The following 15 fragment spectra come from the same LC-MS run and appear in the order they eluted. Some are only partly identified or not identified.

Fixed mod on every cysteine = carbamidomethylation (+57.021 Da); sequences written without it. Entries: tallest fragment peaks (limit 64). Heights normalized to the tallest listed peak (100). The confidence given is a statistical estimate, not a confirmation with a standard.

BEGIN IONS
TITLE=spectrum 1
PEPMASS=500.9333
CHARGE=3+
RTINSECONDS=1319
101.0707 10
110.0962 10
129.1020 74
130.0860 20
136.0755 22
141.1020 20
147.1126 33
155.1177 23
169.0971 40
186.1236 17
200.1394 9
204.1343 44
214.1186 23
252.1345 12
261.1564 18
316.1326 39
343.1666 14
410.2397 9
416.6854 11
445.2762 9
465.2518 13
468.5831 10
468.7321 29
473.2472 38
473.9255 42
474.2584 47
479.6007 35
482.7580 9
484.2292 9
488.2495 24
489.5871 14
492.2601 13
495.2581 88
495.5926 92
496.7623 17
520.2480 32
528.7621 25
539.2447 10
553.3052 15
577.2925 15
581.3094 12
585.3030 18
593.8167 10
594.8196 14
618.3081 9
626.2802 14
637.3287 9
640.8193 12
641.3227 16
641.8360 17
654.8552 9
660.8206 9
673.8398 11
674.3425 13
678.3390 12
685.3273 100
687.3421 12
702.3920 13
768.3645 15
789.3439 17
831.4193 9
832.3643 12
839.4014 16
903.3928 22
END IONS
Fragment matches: 101.0707: imm Q, 129.1020: y1-H2O, 130.0860: y1-NH3, 147.1126: y1, 155.1177: b1, 186.1236: y2-H2O, 204.1343: y2, 445.2762: y4, 479.6007: precursor-CH4SO 3+, 495.2581: precursor-NH3 3+, 495.5926: precursor-NH3 3+ isotope, 520.2480: b9-NH3 2+, 528.7621: b9 2+, 581.3094: b5-NH3, 585.3030: b10 2+, 640.8193: b11-NH3 2+, 641.3227: b11-NH3 2+ isotope, 641.8360: y12-CH4SO 2+, 673.8398: y12 2+, 674.3425: y12 2+ isotope
Candidate peptides:
1. [Delta:H(2)C(2)]-KGETRPM[Oxidation]VDLQGK - 35%

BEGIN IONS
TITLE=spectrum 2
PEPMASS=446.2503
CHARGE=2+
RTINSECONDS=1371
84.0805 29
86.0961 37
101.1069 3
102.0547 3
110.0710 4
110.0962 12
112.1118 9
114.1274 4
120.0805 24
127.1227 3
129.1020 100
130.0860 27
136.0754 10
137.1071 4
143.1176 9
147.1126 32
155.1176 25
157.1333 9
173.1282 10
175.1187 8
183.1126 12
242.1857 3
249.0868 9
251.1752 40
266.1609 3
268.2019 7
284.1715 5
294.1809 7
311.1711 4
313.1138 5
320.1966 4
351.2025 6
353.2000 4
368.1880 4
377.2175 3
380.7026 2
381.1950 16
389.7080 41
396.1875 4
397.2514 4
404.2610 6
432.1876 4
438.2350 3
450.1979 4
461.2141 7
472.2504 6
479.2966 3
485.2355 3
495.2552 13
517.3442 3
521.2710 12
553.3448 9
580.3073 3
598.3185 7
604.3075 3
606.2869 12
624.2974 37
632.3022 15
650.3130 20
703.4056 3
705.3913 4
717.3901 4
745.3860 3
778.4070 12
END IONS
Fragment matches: none made
Candidate peptides: no confident match

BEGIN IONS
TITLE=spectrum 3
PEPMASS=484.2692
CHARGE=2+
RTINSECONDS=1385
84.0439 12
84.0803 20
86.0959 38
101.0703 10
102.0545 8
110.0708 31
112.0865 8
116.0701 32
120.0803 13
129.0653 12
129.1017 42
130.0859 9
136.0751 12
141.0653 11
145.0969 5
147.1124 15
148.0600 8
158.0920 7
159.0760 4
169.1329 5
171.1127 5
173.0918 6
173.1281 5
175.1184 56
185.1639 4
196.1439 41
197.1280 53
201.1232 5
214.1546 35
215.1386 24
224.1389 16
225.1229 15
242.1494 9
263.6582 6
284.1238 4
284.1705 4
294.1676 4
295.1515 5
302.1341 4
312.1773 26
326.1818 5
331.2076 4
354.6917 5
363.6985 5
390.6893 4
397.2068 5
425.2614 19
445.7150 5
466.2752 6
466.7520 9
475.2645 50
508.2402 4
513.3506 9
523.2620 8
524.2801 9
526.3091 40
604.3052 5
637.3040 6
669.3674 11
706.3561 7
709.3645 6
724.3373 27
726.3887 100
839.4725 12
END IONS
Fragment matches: 84.0439: imm Q-NH3, 86.0959: imm L/I, 101.0703: a1, 110.0708: imm H, 112.0865: imm R-NH3, 158.0920: y1-NH3, 171.1127: int(LG), 175.1184: y1, 197.1280: int(TI-H2O), 214.1546: a2, 215.1386: int(TI), 224.1389: b2-H2O, 225.1229: b2-NH3, 242.1494: b2, 263.6582: y4 2+, 284.1238: int(GE[Methyl]T-H2O), 294.1676: y2-H2O, 295.1515: y2-NH3, 302.1341: int(GE[Methyl]T), 312.1773: y2, 326.1818: y5-H2O 2+, 354.6917: y6-H2O 2+, 363.6985: y6 2+, 425.2614: y3, 475.2645: precursor-H2O 2+, 526.3091: y4, 669.3674: y5, 709.3645: y6-NH3, 726.3887: y6, 839.4725: y7
Candidate peptides:
1. QLGE[Methyl]TIHR - 90%
Mass error: -0.9 ppm

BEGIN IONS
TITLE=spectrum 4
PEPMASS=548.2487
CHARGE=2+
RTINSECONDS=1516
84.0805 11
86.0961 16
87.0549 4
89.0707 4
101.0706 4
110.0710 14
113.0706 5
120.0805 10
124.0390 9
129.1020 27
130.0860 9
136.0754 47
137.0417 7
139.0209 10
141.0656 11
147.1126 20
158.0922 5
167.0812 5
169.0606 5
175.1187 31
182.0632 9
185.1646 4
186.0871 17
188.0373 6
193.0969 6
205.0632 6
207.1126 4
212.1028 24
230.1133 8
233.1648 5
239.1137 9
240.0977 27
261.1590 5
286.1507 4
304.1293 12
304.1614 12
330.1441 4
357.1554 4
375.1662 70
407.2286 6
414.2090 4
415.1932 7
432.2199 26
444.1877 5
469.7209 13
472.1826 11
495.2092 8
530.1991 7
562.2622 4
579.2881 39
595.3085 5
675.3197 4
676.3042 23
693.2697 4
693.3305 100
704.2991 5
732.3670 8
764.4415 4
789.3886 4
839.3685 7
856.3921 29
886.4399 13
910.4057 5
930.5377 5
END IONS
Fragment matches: none made
Candidate peptides: none found

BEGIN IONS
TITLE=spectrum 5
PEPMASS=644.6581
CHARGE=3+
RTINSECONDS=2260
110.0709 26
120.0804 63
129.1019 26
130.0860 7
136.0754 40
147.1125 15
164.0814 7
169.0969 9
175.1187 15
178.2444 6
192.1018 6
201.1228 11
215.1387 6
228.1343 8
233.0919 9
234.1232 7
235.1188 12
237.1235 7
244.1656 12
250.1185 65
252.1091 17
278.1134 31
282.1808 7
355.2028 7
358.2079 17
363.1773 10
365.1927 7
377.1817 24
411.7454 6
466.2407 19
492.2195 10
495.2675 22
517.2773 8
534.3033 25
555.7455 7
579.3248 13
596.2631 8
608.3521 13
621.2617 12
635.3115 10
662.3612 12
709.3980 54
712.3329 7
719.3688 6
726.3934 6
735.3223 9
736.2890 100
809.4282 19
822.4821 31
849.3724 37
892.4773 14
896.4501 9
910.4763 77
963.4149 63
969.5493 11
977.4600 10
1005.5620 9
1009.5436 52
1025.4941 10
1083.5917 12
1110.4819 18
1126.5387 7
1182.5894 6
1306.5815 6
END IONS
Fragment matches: 110.0709: imm H, 120.0804: imm F, 129.1019: y1-H2O, 130.0860: y1-NH3, 147.1125: y1, 164.0814: b1, 215.1387: int(LT), 228.1343: int(IN), 235.1188: b2, 244.1656: y2, 252.1091: int(HN), 355.2028: y6 2+, 358.2079: y3, 363.1773: b3, 365.1927: int(LHN), 411.7454: y7 2+, 466.2407: int(TLHN), 492.2195: b4, 495.2675: y4, 555.7455: b9 2+, 608.3521: y5, 621.2617: b5, 709.3980: y6, 736.2890: b6, 822.4821: y7, 849.3724: b7, 963.4149: b8, 969.5493: y8, 1083.5917: y9, 1110.4819: b9
Candidate peptides:
1. [Delta:H(2)C(2)]-HAQEEDINFLTLHNPK - 85%
Mass error: -0.6 ppm

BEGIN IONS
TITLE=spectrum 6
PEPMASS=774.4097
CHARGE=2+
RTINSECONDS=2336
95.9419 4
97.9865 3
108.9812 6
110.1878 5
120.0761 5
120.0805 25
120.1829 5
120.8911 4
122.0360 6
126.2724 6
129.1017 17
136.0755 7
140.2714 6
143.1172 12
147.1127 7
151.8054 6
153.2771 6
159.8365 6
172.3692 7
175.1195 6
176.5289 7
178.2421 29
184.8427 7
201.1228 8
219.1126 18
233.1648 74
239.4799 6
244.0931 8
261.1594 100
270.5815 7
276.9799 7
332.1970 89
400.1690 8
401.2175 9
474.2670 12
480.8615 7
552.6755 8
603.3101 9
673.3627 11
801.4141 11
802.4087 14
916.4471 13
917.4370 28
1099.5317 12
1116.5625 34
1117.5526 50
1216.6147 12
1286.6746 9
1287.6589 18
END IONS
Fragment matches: 120.0805: imm F, 129.1017: y1-H2O, 147.1127: y1, 201.1228: int(SI), 219.1126: int(FA), 233.1648: a2, 244.0931: int(DQ), 261.1594: b2, 332.1970: b3, 603.3101: y5, 802.4087: y7, 917.4370: y8, 1099.5317: y10-H2O, 1117.5526: y10, 1216.6147: y11, 1286.6746: b12, 1287.6589: y12
Candidate peptides:
1. IFAVSIDQAQNVN[Deamidated]K - 50%
2. IFAVSIDQ[Deamidated]AQNVNK - 25%
3. IFAVSIDQAQ[Deamidated]NVNK - 20%
Too few site-determining ions to place the modification firmly.

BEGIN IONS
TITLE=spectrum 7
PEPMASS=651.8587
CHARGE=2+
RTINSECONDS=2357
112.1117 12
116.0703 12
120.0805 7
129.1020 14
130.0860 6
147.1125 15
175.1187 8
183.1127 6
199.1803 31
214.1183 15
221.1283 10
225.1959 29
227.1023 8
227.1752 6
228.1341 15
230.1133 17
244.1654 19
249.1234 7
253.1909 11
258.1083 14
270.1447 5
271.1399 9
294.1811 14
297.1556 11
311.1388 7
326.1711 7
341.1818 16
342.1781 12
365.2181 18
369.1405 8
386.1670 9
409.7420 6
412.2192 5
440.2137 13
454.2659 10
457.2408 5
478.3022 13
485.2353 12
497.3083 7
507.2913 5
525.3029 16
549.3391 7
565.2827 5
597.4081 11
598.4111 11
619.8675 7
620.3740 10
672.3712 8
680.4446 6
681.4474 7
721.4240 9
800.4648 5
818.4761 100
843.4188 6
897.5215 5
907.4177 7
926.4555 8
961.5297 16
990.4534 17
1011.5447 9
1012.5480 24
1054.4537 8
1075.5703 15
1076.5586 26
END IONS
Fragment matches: 120.0805: imm F, 129.1020: y1-H2O, 130.0860: y1-NH3, 147.1125: y1, 228.1341: b3, 270.1447: int(PTA), 271.1399: int(GVN), 294.1811: y2, 341.1818: int(PTAA), 342.1781: b4, 365.2181: y3, 409.7420: y8 2+, 454.2659: int(PTAAL), 457.2408: a5, 478.3022: y4, 485.2353: b5, 525.3029: int(PTAALA), 549.3391: y5, 620.3740: y6, 721.4240: y7, 800.4648: y8-H2O, 818.4761: y8, 961.5297: y9, 1075.5703: y10
Candidate peptides:
1. AGVNE[Methyl]PTAALAFK - 90%
Mass error: +3.8 ppm
Protein's organism: Prevotella intermedia

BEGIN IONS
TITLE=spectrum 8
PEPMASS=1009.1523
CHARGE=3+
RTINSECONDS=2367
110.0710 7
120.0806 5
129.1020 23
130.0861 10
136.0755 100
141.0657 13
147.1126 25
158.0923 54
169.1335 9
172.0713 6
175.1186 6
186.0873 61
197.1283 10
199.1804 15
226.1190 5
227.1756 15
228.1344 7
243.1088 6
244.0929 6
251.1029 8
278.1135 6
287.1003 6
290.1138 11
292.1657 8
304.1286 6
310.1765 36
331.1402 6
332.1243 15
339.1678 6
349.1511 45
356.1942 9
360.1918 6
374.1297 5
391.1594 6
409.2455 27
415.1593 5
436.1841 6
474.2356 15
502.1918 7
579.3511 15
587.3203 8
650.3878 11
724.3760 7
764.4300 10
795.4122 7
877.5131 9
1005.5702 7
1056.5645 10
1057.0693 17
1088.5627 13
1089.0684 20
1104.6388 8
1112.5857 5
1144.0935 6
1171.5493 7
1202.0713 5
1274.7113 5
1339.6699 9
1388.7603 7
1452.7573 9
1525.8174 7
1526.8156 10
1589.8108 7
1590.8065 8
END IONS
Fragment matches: 110.0710: imm H, 129.1020: y1-H2O, 130.0861: y1-NH3, 136.0755: imm Y, 147.1126: y1, 158.0923: a2, 169.1335: int(PV-CO), 172.0713: int(NG), 186.0873: b2, 197.1283: int(PV), 226.1190: int(QP), 228.1344: int(NI), 243.1088: int(NAG), 244.0929: int(DQ), 251.1029: int(YS), 278.1135: int(YN), 287.1003: int(NGD), 292.1657: y2-H2O, 310.1765: y2, 331.1402: b3-H2O, 332.1243: b3-NH3, 349.1511: b3, 356.1942: int(QLN), 360.1918: int(PVY), 374.1297: int(SNGD), 409.2455: y3, 415.1593: int(NGDQ), 436.1841: b4, 474.2356: int(PVYN), 579.3511: y5, 587.3203: int(PVYNI), 650.3878: y6, 724.3760: int(PVYNIH), 764.4300: y7, 795.4122: y14 2+, 877.5131: y8, 1005.5702: y9, 1056.5645: y19-CH4SO 2+, 1057.0693: y19-CH4SO 2+ isotope, 1088.5627: y19 2+, 1089.0684: y19 2+ isotope, 1104.6388: y10, 1144.0935: y20-NH3 2+, 1274.7113: y12-CH4SO, 1388.7603: y13-CH4SO, 1452.7573: y13, 1525.8174: y14-CH4SO, 1526.8156: y14-CH4SO isotope, 1589.8108: y14, 1590.8065: y14 isotope
Candidate peptides:
1. NAYSNGDQPVYNIHNSM[Oxidation]VQLNAGIVYK - 99%
Mass error: -1.6 ppm
Peptide ends: one end was not made by the enzyme

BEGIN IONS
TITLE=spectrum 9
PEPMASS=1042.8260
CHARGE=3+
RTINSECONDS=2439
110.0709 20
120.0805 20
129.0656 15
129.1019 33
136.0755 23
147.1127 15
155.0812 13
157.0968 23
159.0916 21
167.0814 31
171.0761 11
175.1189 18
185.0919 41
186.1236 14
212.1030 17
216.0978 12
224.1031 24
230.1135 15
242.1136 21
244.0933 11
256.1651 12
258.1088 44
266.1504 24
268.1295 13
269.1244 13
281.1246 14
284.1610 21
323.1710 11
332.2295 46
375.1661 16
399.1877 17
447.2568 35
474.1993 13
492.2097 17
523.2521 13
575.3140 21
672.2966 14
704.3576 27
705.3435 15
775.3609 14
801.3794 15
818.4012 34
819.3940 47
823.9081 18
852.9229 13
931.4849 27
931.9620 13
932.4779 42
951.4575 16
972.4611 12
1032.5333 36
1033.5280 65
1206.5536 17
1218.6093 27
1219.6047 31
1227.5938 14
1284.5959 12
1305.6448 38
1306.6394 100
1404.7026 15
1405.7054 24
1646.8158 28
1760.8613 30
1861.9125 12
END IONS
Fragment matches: none made
Candidate peptides: not identified

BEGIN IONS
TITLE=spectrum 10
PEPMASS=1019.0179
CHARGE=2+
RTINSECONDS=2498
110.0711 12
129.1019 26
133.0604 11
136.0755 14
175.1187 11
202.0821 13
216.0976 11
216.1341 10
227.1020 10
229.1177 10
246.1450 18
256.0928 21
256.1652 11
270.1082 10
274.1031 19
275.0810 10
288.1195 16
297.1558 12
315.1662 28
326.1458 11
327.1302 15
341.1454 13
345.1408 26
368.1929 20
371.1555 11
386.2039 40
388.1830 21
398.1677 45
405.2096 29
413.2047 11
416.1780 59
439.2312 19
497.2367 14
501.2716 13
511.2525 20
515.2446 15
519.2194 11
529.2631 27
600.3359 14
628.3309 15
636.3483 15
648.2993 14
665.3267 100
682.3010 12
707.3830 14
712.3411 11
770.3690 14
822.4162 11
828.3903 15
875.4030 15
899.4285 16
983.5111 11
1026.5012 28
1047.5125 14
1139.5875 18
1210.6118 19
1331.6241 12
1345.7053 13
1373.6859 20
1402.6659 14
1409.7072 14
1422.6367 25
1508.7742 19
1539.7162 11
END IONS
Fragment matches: 133.0604: y1, 216.0976: int(TGG), 229.1177: y2-NH3, 246.1450: y2, 256.0928: b3-H2O, 256.1652: int(AAI), 270.1082: int(SEA-H2O), 274.1031: b3, 288.1195: int(SEA), 327.1302: b4-H2O, 345.1408: b4, 386.2039: y4-H2O, 388.1830: a5, 398.1677: b5-H2O, 416.1780: b5, 511.2525: b6-H2O, 529.2631: b6, 600.3359: a7, 628.3309: b7, 983.5111: y11-CH4SO, 1047.5125: y11, 1345.7053: y14-CH4SO, 1409.7072: y14, 1508.7742: y15
Candidate peptides:
1. GSEAAIVFSKPM[Oxidation]AITGGGTLN - 85%
Mass error: -1.8 ppm
Peptide ends: one end was not made by the enzyme

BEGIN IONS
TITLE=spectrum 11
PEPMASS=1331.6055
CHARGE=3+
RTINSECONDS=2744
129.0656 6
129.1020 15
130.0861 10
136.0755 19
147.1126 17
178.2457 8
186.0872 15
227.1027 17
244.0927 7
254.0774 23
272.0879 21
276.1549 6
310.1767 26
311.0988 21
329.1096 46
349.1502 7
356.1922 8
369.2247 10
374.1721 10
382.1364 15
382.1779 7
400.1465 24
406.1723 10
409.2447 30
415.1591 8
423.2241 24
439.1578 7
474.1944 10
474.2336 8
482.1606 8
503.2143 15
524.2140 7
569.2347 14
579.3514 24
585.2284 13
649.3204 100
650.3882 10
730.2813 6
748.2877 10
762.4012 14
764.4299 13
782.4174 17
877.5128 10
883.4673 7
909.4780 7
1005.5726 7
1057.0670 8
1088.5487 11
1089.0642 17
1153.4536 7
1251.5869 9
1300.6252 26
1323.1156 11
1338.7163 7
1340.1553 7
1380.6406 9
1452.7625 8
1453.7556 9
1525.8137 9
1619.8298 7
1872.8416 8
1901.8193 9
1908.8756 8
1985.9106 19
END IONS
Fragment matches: 129.0656: a1, 129.1020: y1-H2O, 130.0861: y1-NH3, 136.0755: imm Y, 147.1126: y1, 186.0872: int(GQ), 244.0927: a2, 254.0774: b2-H2O, 272.0879: b2, 310.1767: y2, 311.0988: b3-H2O, 329.1096: b3, 349.1502: int(GQY), 356.1922: int(QLN), 382.1364: b4-H2O, 400.1465: b4, 406.1723: int(GQYG), 409.2447: y3, 415.1591: int(NGDQ), 439.1578: b5-H2O, 474.2336: int(PVYN), 579.3514: y5, 585.2284: b6, 650.3882: y6, 730.2813: b7-H2O, 748.2877: b7, 764.4299: y7, 877.5128: y8, 1005.5726: y9, 1153.4536: b11, 1338.7163: y12, 1452.7625: y13, 1453.7556: y13 isotope, 1525.8137: y14-CH4SO
Candidate peptides:
1. [Acetyl]-NDGAGQYGYNAYSNGDQPVYNIHNSM[Oxidation]VQLNAGIVYK - 40%

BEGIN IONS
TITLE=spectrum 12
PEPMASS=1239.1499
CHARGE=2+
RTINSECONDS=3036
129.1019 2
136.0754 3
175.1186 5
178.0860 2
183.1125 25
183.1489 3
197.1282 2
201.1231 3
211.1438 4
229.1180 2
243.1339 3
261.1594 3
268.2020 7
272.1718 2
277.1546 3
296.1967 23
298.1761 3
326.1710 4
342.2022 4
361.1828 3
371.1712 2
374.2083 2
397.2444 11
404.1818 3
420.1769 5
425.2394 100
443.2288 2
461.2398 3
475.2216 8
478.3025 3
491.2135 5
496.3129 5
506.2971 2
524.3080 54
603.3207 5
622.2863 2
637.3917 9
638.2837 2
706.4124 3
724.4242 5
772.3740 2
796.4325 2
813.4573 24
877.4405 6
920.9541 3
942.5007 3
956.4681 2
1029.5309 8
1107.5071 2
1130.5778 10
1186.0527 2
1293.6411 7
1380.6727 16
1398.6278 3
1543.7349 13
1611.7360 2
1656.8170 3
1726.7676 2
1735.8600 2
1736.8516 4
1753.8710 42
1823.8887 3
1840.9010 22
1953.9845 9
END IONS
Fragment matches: 136.0754: imm Y, 175.1186: y1, 183.1125: b2, 183.1489: int(PI-CO), 201.1231: int(LS), 211.1438: int(PI), 229.1180: int(EV), 243.1339: int(IE), 268.2020: a3, 277.1546: int(IY), 296.1967: b3, 298.1761: int(LSP), 342.2022: int(IEV), 361.1828: y3, 374.2083: int(PIY), 397.2444: a4, 425.2394: b4, 461.2398: int(SPIY), 475.2216: y4, 496.3129: a5, 506.2971: b5-H2O, 524.3080: b5, 603.3207: y5, 637.3917: b6, 706.4124: b7-H2O, 724.4242: b7, 772.3740: y13 2+, 796.4325: y7-NH3, 813.4573: y7, 877.4405: y15 2+, 920.9541: y16 2+, 942.5007: y8, 1029.5309: y9, 1130.5778: y10, 1293.6411: y11, 1380.6727: y12, 1543.7349: y13, 1656.8170: y14, 1735.8600: y15-H2O, 1736.8516: y15-NH3, 1753.8710: y15, 1823.8887: y16-NH3, 1840.9010: y16, 1953.9845: y17
Candidate peptides:
1. [Delta:H(2)C(2)]-VGIEVLSPIYSYTSEPIKNGER - 90%
Mass error: +0.1 ppm

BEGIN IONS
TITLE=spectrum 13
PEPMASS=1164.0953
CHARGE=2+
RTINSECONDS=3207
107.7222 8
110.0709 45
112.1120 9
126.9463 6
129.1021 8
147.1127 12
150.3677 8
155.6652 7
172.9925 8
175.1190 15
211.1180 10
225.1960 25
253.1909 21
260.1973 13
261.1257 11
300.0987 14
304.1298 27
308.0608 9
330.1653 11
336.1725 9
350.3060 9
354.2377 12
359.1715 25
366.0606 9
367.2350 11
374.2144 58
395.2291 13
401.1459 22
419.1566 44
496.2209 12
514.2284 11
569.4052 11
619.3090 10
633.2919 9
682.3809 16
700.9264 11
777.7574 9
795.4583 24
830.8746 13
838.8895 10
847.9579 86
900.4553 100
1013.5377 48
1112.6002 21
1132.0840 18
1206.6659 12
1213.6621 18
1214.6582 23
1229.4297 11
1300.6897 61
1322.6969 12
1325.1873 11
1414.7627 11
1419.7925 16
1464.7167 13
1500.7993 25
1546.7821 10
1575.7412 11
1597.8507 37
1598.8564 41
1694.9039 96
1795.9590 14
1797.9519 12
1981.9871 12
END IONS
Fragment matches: 175.1190: y1, 304.1298: b2, 330.1653: int(DIT), 374.2144: y3, 395.2291: int(PPSI), 401.1459: b3-H2O, 419.1566: b3, 514.2284: b4-H2O, 633.2919: b5, 847.9579: y16 2+, 900.4553: y8, 1013.5377: y9, 1112.6002: y10, 1213.6621: y11, 1214.6582: y11 isotope, 1300.6897: y12, 1500.7993: y14, 1597.8507: y15, 1598.8564: y15 isotope, 1694.9039: y16, 1795.9590: y17
Candidate peptides:
1. TW[Oxidation]DITPPSISTVLPNVTDAQR - 75%

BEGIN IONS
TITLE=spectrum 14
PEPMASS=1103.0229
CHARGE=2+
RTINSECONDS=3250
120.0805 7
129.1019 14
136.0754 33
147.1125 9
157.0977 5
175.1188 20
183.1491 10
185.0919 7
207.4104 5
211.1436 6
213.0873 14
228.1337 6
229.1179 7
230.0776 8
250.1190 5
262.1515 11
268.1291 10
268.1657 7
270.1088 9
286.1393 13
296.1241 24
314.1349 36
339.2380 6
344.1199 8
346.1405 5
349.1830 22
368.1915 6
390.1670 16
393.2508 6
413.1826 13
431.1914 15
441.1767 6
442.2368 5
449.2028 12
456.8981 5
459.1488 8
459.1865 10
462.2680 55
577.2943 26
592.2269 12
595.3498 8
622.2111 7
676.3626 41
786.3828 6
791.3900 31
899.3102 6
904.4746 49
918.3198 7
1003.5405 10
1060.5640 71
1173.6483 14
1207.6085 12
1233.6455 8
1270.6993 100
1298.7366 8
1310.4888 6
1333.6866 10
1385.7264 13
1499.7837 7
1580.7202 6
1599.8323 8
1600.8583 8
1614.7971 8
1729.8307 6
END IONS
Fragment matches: 129.1019: int(GV-CO), 136.0754: imm Y, 157.0977: int(GV), 175.1188: y1, 183.1491: int(PI-CO), 185.0919: a2, 211.1436: int(PI), 213.0873: b2, 229.1179: int(LD), 230.0776: int(DN), 262.1515: y2, 268.1657: int(PIG), 286.1393: a3, 296.1241: b3-H2O, 314.1349: b3, 344.1199: int(DNN), 349.1830: y3, 441.1767: int(NNDP), 459.1488: int(DNND), 459.1865: b4-H2O, 462.2680: y4, 577.2943: y5, 592.2269: b5, 595.3498: int(PIGVLD), 676.3626: y6, 791.3900: y7, 904.4746: y8, 918.3198: b8-NH3, 1003.5405: y9, 1060.5640: y10, 1173.6483: y11, 1270.6993: y12, 1385.7264: y13, 1499.7837: y14
Candidate peptides:
1. [Delta:H(2)C(2)]-EGTYDNNDPIGVLDVDISSR - 90%
Mass error: +3.6 ppm

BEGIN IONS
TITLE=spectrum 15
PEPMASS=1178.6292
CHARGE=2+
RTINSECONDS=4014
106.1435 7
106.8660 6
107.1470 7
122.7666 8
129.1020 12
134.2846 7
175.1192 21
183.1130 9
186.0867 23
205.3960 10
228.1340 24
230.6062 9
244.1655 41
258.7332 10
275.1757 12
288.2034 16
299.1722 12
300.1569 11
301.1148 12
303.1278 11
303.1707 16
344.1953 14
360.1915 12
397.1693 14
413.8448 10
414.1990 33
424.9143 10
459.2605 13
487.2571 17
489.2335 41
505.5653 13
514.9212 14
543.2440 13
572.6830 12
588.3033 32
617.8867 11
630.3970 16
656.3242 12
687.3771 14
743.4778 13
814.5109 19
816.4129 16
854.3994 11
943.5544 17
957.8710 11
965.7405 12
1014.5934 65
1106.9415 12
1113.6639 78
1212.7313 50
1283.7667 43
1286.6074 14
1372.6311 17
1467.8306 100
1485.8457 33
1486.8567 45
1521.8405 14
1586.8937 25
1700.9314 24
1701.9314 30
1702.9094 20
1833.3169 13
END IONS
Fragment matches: 175.1192: y1, 186.0867: int(NA), 228.1340: b2, 288.2034: y2, 299.1722: b3, 300.1569: int(ADL), 301.1148: int(NAD), 397.1693: b4-NH3, 414.1990: b4, 630.3970: y5, 656.3242: b6, 743.4778: y6, 814.5109: y7, 943.5544: y8, 1014.5934: y9, 1113.6639: y10, 1212.7313: y11, 1283.7667: y12, 1467.8306: y13-H2O, 1485.8457: y13, 1486.8567: y13 isotope, 1586.8937: y14, 1700.9314: y15, 1701.9314: y15 isotope
Candidate peptides:
1. LNADLENTW[Oxidation]AVVAEAIQTILR - 90%
Mass error: +0.2 ppm

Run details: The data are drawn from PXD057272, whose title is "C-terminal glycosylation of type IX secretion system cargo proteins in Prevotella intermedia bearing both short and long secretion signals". Origin (species): Prevotella intermedia ATCC 25611 = DSM 20706. Recorded for this sample: strain: ATCC 25611; medium: brain-heart infusion and tryptic soy broth with hemin, vitamin K and cysteine; time: 24 h growth. Protein cleavage by trypsin. Acquisition was done on Orbitrap Fusion Lumos.